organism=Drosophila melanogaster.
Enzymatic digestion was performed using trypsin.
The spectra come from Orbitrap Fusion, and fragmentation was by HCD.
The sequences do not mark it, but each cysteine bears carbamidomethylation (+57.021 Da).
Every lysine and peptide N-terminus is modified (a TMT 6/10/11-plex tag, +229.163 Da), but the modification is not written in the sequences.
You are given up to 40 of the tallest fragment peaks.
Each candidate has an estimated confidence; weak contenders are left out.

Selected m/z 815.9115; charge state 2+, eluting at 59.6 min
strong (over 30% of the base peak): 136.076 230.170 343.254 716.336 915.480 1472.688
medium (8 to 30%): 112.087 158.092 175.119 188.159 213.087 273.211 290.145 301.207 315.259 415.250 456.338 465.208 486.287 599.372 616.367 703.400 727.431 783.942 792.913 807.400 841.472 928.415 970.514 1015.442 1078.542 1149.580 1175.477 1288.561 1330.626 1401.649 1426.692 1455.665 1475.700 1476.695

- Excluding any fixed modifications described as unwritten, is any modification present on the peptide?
  No modifications to list.

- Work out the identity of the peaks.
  {"y1 +R": 175.119, "y6": 716.336, "y8 +PD": 928.415, "y9 +S": 1015.442, "y10 +C": 1175.477, "y11 +I": 1288.561, "b1 +L": 343.254, "b2 +I": 456.338, "b3 +C": 616.367, "b4 +S": 703.400, "b6 +PD": 915.480, "b7 +Y": 1078.542, "b8 +A": 1149.580, "y1-NH3": 158.092, "y4-NH3": 465.208, "a1": 315.259, "precursor-NH3++": 807.400, "int PD": 213.087, "immonium R-NH3": 112.087, "immonium Y": 136.076, "tag ion": 230.170}

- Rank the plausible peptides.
  1. LICSPDYAYGSR (99%)

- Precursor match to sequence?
  m/z calculated: 815.9085. Resulting error: +3.7 ppm.

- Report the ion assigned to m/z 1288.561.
  m/z 1288.561 is assigned as y11, that is, the last 11 residues (ICSPDYAYGSR), charge 1+.

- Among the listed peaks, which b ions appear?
  b1, b2, b3, b4, b6, b7 and b8.

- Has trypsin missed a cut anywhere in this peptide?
  No missed cleavages.